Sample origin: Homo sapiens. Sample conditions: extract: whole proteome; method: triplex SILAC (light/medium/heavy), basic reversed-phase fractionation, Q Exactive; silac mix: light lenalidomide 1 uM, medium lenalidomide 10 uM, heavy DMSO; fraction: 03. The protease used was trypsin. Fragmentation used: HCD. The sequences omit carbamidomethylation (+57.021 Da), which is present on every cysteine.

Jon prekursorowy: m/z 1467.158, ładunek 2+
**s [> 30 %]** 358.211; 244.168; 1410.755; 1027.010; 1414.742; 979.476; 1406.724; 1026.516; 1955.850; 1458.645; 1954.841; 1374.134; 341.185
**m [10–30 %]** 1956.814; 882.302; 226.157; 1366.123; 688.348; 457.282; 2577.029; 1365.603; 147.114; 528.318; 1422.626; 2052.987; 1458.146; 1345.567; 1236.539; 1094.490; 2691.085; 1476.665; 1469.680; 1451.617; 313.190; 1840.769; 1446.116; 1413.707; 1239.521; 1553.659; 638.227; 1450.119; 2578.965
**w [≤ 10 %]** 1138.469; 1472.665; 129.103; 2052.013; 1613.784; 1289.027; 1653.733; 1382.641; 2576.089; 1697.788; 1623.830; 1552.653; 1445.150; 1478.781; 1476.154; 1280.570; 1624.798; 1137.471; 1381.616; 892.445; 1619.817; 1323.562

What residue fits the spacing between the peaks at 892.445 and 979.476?
The gap comes to 87.031. The residue that fits is serine (S), residue mass 87.032.

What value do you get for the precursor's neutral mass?
Taking the proton mass 1.00728 off the m/z and then multiplying by 2 gives 2932.301 Da.

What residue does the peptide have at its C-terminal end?
Lysine, symbol K.

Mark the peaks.
y1-H2O (129.103), y1 (147.114), y2-H2O (226.157), y2 (244.168), y3-NH3 (341.185), y3 (358.211), y4 (457.282), y5 (528.318), b5 (638.227), y6 (688.348), b7 (882.302), y8 (892.445), y9 (979.476), y18^2+ (1026.516), y18^2+ 13C (1027.010), y10 (1094.490), b9 (1137.471), b10 (1236.539), y11 (1280.570), b11 (1323.562), b23^2+ (1345.567), y23-NH3^2+ (1365.603), y23^2+ (1374.134), y12 (1381.616), y24-H2O^2+ (1422.626), b12 (1451.617), precursor-H2O^2+ (1458.146), precursor-NH3^2+ (1458.645), b13 (1552.653), b13 13C (1553.659), b14 (1653.733), y15 (1697.788), b16 (1954.841), b16 13C (1955.850), y18 (2052.013), b22 (2576.089)

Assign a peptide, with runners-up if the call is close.
ADQCYEDVRVSQTTWDSGFCAVNPK (almost certain)

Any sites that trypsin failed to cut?
1 (after R9).